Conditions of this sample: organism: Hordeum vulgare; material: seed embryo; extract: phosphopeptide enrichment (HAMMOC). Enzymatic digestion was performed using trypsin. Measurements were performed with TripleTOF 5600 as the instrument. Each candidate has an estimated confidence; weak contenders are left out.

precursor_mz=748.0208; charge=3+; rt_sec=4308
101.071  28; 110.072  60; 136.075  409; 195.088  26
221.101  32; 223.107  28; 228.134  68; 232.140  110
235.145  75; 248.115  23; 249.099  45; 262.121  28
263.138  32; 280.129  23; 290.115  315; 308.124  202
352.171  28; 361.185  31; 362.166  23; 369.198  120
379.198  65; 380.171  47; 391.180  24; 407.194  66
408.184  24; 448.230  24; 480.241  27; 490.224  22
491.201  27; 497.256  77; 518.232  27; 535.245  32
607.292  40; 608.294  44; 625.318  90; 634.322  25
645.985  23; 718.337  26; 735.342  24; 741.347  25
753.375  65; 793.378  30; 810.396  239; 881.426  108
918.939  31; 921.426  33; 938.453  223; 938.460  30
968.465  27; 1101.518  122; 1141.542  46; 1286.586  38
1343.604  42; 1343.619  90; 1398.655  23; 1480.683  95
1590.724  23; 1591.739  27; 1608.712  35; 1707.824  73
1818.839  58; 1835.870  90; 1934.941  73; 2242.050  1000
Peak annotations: 101.071 is imm Q | 110.072 is imm H | 136.075 is imm Y | 195.088 is HG internal | 228.134 is VQ internal | 232.140 is y2 | 235.145 is YV-CO internal | 263.138 is YV internal | 280.129 is a3 | 290.115 is b3-H2O | 308.124 is b3 | 352.171 is y3-NH3 | 369.198 is y3 | 379.198 is a4 | 407.194 is b4 | 480.241 is y4-NH3 | 497.256 is y4 | 518.232 is b5-NH3 | 535.245 is b5 | 608.294 is y5-NH3 | 625.318 is y5 | 634.322 is b6 | 753.375 is y6 | 793.378 is y7-NH3 | 810.396 is y7 | 881.426 is y8 | 921.426 is y9-NH3 | 938.453 is y9 | 1101.518 is y10 | 1141.542 is b11 | 1286.586 is y12 | 1343.619 is y13 | 1480.683 is y14 | 1591.739 is y15-NH3 | 1608.712 is y15 | 1707.824 is y16 | 1818.839 is y17-NH3 | 1835.870 is y17 | 1934.941 is y18 | 2242.050 is p
Ranking:
1) GSYVQVQHGGQYGAGQQQHGR | 99%
Error: -0.8 ppm | Matched intensity: 86% | Neutral mass: 2241.041 Da